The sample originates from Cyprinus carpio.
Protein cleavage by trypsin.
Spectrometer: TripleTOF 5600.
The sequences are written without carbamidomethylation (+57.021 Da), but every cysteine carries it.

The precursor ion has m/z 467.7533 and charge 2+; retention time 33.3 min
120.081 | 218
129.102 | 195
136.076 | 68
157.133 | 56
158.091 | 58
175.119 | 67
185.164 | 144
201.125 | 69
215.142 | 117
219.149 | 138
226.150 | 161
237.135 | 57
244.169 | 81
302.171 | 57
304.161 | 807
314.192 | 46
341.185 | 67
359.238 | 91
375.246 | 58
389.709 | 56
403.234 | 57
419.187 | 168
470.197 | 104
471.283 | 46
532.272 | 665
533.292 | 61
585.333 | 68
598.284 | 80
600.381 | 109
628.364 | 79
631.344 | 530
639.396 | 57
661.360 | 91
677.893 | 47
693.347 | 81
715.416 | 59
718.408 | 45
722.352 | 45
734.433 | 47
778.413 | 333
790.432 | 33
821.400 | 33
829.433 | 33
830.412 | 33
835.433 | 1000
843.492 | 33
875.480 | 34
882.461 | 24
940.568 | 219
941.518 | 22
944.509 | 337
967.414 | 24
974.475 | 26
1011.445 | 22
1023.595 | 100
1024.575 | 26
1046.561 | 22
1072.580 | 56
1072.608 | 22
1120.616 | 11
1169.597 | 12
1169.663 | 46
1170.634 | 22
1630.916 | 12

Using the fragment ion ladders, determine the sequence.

Precursor m/z 467.7533 at 2+ works out to 933.492 Da neutral mass.

The y ions, taken from the C-terminus, build up from water plus a proton (19.018):
y1 175.119: +156.101 = R
y3 419.187: +244.068 = a mass that would fit D + E
y4 532.272: +113.085 = L/I
y6 778.413: +246.141 = a mass that would fit F + V
y7 835.433: +57.020 = G
Subtract the last y ion from the whole peptide (MH+): 99.07 = V

Here is the b series, read from the N-terminus and starting from a proton (1.007):
b? 304.161: +303.154 = a mass that would fit F + R, or M(+15.99) + R
b? 403.234: +99.073 = V
b? 631.344: +228.110 = a mass that would fit D + L/I, or E + V, or M + P
Delta mass, final b ion to full peptide (MH+ minus water): 285.14 = a mass that would fit E + R, or V + W

b 304.161 plus y 778.413 differs from the neutral mass plus two protons by 147.07 = F
b 631.344 plus y 419.187 differs from the neutral mass plus two protons by 115.02 = D
b 631.344 plus y 175.119 differs from the neutral mass plus two protons by 129.04 = E

The spectrum matches VGFVIDER, whose calculated mass is 933.492 Da. The masses do not tell L from I, so that choice is not read from the ladders.

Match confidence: secure, 99%
Identified fragments: 835.433: y7 | 304.161: b3 | 532.272: y4 | 631.344: b6 | 778.413: y6 | 120.081: immonium F | 129.102: a2 | 419.187: y3 | 175.119: y1 | 158.091: y1-NH3 | 403.234: b4 | 389.709: y6 2+